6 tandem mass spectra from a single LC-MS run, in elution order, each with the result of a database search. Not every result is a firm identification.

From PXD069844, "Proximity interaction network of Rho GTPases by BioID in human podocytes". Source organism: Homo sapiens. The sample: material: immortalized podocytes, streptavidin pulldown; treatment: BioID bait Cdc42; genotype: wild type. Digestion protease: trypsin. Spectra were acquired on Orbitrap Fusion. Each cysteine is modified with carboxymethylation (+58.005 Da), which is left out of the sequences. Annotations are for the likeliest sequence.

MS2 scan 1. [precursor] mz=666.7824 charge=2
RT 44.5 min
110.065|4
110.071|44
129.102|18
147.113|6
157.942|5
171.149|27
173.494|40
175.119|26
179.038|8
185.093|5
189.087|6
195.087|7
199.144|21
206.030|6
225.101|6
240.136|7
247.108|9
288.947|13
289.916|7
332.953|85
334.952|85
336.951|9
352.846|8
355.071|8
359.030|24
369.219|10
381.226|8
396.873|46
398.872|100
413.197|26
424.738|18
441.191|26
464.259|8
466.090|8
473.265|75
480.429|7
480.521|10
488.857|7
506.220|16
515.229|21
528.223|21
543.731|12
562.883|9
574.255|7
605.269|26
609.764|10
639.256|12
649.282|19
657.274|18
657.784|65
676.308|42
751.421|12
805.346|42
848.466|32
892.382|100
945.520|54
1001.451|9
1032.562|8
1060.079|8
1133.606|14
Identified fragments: 892.382 -> y10; 657.784 -> prec-18^2; 110.071 -> immonium H; 805.346 -> y9; 676.308 -> y8; 413.197 -> a4; 441.191 -> b4; 175.119 -> y1; 605.269 -> y7; 515.229 -> y11^2; 528.223 -> b5; 657.274 -> b6; 506.220 -> y11-18^2; 639.256 -> b6-18; 543.731 -> y12^2; 247.108 -> b2
Putative peptide: [Formyl]-FAGHSEAGGGSGDR (likely)

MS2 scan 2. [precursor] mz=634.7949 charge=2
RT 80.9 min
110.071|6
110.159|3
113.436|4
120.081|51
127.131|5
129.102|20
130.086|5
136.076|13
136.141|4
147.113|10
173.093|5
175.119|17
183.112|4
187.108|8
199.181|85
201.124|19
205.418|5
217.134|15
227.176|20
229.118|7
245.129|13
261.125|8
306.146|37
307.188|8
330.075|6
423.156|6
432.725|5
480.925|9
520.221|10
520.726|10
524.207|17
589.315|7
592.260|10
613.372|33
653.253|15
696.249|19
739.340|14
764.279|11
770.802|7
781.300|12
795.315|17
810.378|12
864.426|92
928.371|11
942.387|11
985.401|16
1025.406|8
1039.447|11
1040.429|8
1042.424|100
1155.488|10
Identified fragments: 1042.424 -> y9; 199.181 -> a2; 120.081 -> immonium F; 129.102 -> y1-18; 227.176 -> b2; 524.207 -> y4; 985.401 -> y8; 653.253 -> y5; 781.300 -> y6; 764.279 -> y6-17; 928.371 -> y7; 147.113 -> y1; 1155.488 -> y10; 1025.406 -> y9-17; 423.156 -> y3; 130.086 -> y1-17
Putative peptide: LLGGFQETCS[Formyl]K (very likely)
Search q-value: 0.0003

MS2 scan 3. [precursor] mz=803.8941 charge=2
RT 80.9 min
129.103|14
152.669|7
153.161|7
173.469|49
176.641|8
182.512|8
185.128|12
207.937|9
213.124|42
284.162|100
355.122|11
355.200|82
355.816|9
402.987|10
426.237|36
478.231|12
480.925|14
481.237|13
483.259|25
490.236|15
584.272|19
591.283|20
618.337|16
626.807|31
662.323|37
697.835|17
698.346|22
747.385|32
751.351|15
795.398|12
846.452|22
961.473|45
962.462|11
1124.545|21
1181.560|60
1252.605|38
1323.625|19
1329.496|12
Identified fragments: 284.162 -> b3; 355.200 -> b4; 1181.560 -> y10; 961.473 -> y8; 213.124 -> b2; 1252.605 -> y11; 662.323 -> y12^2; 426.237 -> b5; 747.385 -> y6; 626.807 -> y11^2; 483.259 -> b6; 846.452 -> y7; 1124.545 -> y9; 591.283 -> y10^2; 1323.625 -> y12; 697.835 -> y13^2; 618.337 -> y5; 490.236 -> y4; 481.237 -> y8^2; 185.128 -> a2
Putative peptide: [Formyl]-ALAAAGYDVEKNNSR (very likely)
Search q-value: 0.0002

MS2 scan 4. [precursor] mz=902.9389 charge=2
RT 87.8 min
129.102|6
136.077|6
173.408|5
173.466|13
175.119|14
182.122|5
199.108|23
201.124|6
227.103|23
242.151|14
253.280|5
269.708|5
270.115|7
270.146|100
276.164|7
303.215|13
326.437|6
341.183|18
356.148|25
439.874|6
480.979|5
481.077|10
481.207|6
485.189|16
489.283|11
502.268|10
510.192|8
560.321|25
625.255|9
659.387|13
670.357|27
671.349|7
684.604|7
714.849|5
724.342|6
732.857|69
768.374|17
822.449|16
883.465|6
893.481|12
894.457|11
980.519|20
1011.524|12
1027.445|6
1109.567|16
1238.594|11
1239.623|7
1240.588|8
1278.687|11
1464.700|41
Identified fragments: 270.146 -> b3; 732.857 -> y13^2; 1464.700 -> y13; 560.321 -> y5; 356.148 -> int PEE; 227.103 -> int PE; 199.108 -> b2; 980.519 -> y9; 341.183 -> b4; 768.374 -> y14^2; 485.189 -> int PEEE; 1109.567 -> y10; 822.449 -> y7; 175.119 -> y1; 242.151 -> a3; 303.215 -> y2; 659.387 -> y6; 893.481 -> y8; 1238.594 -> y11; 489.283 -> y4; 136.077 -> immonium Y; 724.342 -> y13-17^2
Putative peptide: [Formyl]-LGAAPEEESAYVAGEKR (very likely)
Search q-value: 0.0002

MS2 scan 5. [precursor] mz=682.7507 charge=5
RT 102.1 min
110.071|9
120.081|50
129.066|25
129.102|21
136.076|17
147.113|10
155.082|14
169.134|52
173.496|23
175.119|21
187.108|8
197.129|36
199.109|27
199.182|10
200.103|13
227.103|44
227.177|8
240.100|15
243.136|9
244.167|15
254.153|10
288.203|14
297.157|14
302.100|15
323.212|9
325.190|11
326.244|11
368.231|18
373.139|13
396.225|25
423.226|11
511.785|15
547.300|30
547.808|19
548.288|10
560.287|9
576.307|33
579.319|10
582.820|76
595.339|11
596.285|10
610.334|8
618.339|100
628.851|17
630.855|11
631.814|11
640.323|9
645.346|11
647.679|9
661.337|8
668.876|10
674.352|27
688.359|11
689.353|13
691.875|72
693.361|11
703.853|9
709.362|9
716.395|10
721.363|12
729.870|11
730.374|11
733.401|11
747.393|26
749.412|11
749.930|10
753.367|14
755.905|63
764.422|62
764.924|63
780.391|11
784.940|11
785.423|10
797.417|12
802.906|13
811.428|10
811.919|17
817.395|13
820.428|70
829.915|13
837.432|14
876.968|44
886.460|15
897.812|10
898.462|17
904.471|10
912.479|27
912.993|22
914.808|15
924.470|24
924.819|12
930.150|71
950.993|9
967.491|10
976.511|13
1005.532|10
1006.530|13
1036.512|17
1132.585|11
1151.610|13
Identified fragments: 618.339 -> y12^2; 582.820 -> y11^2; 691.875 -> y13^2; 930.150 -> y25^3; 820.428 -> y15^2; 755.905 -> y14^2; 169.134 -> int PV-28; 120.081 -> immonium F; 876.968 -> y16^2; 227.103 -> int PE; 197.129 -> int PV; 547.300 -> y10^2; 199.109 -> int TP; 912.479 -> y17^2; 747.393 -> y14-17^2; 396.225 -> b5; 129.066 -> b2; 175.119 -> y1; 368.231 -> a5; 811.919 -> y15-17^2; 511.785 -> y9^2; 297.157 -> b4; 200.103 -> b3; 976.511 -> y18^2; 721.363 -> b14-17^2; 730.374 -> b14^2 13C; 325.190 -> int GAPV; 423.226 -> int PVPE; 729.870 -> b14^2; 811.428 -> y15-18^2; 967.491 -> y18-18^2; 897.812 -> y24^3; 1005.532 -> y9-17; 243.136 -> int LE; 110.071 -> immonium H; 323.212 -> int PPK
Putative peptide: AGAPVPEPPKEEQQQALEQFAAAAAHS[Formyl]TPVRR (toss-up) or AGAPVPEPPKEEQQQALEQFAAAAAHST[Formyl]PVRR (long shot)
The doubt is over which residue is modified.

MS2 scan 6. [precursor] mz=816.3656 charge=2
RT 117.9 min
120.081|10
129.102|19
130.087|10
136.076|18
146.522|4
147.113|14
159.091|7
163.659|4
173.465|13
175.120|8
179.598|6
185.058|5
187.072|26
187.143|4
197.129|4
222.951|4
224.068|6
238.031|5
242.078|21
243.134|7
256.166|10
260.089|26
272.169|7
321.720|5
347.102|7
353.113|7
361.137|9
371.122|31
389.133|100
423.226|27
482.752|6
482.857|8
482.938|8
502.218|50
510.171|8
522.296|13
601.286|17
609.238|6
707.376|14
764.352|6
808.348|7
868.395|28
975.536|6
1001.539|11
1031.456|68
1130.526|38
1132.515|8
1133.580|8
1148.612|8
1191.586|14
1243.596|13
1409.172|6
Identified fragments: 389.133 -> b4; 1031.456 -> y8; 502.218 -> b5; 1130.526 -> y9; 371.122 -> b4-18; 868.395 -> y7; 423.226 -> y3; 260.089 -> b3; 187.072 -> int GE; 242.078 -> b3-18; 129.102 -> y1-18; 136.076 -> immonium Y; 601.286 -> b6; 707.376 -> y6; 147.113 -> y1; 522.296 -> y4; 120.081 -> immonium F; 130.087 -> y1-17; 361.137 -> a4; 510.171 -> int YCGQ; 347.102 -> int CGQ; 243.134 -> int EI; 764.352 -> b7; 185.058 -> b2-18
Putative peptide: [Formyl]-SSGEIVYCGQVFEK (likely)